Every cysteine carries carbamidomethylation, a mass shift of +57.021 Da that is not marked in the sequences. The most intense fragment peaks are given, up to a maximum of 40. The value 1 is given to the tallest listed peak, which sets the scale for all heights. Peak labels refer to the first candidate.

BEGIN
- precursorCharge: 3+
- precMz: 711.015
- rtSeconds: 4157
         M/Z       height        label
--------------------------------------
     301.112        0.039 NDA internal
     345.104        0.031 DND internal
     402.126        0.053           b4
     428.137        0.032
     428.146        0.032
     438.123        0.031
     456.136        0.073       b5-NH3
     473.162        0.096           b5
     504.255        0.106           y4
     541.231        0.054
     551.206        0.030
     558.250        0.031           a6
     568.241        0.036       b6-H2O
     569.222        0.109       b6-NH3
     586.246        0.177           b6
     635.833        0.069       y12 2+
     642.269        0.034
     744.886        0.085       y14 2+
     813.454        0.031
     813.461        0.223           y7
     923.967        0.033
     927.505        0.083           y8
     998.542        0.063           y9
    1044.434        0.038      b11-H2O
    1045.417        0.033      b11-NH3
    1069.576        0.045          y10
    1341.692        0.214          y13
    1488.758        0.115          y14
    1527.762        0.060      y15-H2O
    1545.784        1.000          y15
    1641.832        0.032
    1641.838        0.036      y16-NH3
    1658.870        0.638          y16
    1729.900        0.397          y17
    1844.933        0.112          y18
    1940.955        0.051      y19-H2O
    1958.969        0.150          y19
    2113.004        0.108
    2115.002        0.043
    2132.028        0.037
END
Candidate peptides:
1. GDNDALGFANSAANPLVHYGK, confident
Modified residues: none
Calculated monoisotopic mass: 2130.0130 Da
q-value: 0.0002
Neutral mass: 2130.023 Da

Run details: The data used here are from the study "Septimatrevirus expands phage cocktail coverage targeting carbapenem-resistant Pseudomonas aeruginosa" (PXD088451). The sample was digested using trypsin. Instrument used: timsTOF HT.